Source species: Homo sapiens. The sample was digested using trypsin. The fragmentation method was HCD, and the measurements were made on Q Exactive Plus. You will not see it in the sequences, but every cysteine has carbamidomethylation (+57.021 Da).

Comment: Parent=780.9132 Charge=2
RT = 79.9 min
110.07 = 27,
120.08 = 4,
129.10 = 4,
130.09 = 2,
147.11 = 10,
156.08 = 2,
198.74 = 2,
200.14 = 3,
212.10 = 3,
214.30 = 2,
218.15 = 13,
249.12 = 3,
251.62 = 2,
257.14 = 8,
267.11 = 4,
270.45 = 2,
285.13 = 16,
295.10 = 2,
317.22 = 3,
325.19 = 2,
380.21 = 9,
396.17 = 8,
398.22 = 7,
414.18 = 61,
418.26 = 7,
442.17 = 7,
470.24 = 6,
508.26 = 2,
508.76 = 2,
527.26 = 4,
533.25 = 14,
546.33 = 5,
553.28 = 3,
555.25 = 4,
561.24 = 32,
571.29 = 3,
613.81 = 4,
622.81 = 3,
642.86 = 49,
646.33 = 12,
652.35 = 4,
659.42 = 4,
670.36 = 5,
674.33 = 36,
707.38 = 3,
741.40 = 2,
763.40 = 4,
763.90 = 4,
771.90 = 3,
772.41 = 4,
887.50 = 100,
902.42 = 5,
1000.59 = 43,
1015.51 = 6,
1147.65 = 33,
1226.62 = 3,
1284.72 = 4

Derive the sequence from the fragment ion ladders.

The precursor has m/z 780.9132 and charge 2+, which gives a neutral mass of 1559.812 Da.

y series read C-terminus first; origin at water plus a proton (19.018):
y1 147.11: +128.09 = K
y2 218.15: +71.04 = A
y3 317.22: +99.07 = V
y4 418.26: +101.04 = T
y5 546.33: +128.07 = Q
y6 659.42: +113.09 = L/I
y8 887.50: +228.08 = tentatively M + P, or N + N, order unknown
y9 1000.59: +113.09 = L/I
y10 1147.65: +147.06 = F
y11 1284.72: +137.07 = H
Delta (MH+ - last y): 276.10 = tentatively E + F, order unknown

Stepping through the b ions from the N-terminus, beginning from a proton (1.007):
b ion 414.18: +413.17 = a gap that this step does not resolve
b ion 561.24: +147.06 = F
b ion 674.33: +113.09 = L/I
b ion 902.42: +228.09 = tentatively M + P, or N + N, order unknown
b ion 1015.51: +113.09 = L/I

That gives [276.10]HFL[228.09]LQTVAK; these steps do not settle the rest. I and L are not distinguished.

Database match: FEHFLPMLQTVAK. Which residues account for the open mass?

FE weighs 276.111, for the gap of 276.10.
PM weighs 228.093, for the gap of 228.09.
Whole peptide: calculated 1559.817 Da, measured 1559.812.

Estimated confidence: 0.99
What each peak is: y(1) +K = 147.11; y(2) +A = 218.15; y(3) +V = 317.22; y(4) +T = 418.26; y(5) +Q = 546.33; y(6) +L = 659.42; y(8) +PM = 887.50; y(9) +L = 1000.59; y(10) +F = 1147.65; y(11) +H = 1284.72; y(11)^2 = 642.86; y(12)^2 +E = 707.38; b(3) +FEH = 414.18; b(4) +F = 561.24; b(5) +L = 674.33; b(7) +PM = 902.42; b(8) +L = 1015.51; b(8)^2 = 508.26; b(10)^2 +QT = 622.81; y(1)-H2O = 129.10; y(1)-NH3 = 130.09; y(2)-H2O = 200.14; b(3)-H2O = 396.17; b(10)-H2O^2 = 613.81; a(2) = 249.12; a(4) = 533.25; a(5) = 646.33; precursor-H2O^2 = 771.90; precursor-NH3^2 = 772.41; int(HF-CO) = 257.14; int(EH) = 267.11; int(HF) = 285.13; int(HFL) = 398.22; int(PMLQ) = 470.24; int(EHFL) = 527.26; int(PMLQT) = 571.29; int(PMLQTV) = 670.36; imm(H) = 110.07; imm(F) = 120.08; b(8)^2 M+1 = 508.76